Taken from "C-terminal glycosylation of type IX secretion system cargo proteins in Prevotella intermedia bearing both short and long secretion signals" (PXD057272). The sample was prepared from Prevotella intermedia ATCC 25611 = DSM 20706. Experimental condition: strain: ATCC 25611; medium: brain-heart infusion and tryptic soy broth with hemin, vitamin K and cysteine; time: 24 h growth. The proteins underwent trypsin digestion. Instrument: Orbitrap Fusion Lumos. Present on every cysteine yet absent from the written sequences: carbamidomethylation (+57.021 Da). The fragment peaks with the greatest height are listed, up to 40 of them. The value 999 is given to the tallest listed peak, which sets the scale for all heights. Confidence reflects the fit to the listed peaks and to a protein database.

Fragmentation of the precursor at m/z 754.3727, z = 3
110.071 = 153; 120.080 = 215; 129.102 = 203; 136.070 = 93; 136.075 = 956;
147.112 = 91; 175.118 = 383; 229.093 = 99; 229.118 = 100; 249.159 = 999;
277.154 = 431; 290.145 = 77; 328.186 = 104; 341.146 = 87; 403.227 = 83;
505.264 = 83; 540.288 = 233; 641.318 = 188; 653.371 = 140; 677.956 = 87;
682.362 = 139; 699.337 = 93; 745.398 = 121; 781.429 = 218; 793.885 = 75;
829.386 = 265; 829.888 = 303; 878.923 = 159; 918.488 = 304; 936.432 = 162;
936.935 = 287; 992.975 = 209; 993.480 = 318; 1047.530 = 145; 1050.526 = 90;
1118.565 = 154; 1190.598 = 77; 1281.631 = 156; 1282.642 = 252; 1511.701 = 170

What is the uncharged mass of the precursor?
The expression (m/z − 1.00728) × 3 evaluates to 2260.096 Da.

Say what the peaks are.
y1 at 175.118 | y2 at 290.145 | y3 at 403.227 | y4 at 540.288 | y5 at 653.371 | y6 at 781.429 | y7 at 918.488 | y8 at 1047.530 | y9 at 1118.565 | y10 at 1281.631 | y10²⁺ at 641.318 | y13²⁺ at 829.386 | y14²⁺ at 878.923 | y15²⁺ at 936.432 | y16²⁺ at 992.975 | b2 at 277.154 | b4 at 505.264 | a2 at 249.159 | internal LD at 229.118 | internal LDV at 328.186 | H immonium at 110.071 | F immonium at 120.080 | Y immonium at 136.075 | y13²⁺ M+1 at 829.888 | y15²⁺ M+1 at 936.935 | y16²⁺ M+1 at 993.480

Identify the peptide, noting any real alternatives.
{"YLLDVFNDYAEHQLHIDR": "99%"}

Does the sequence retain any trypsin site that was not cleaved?
Zero missed sites.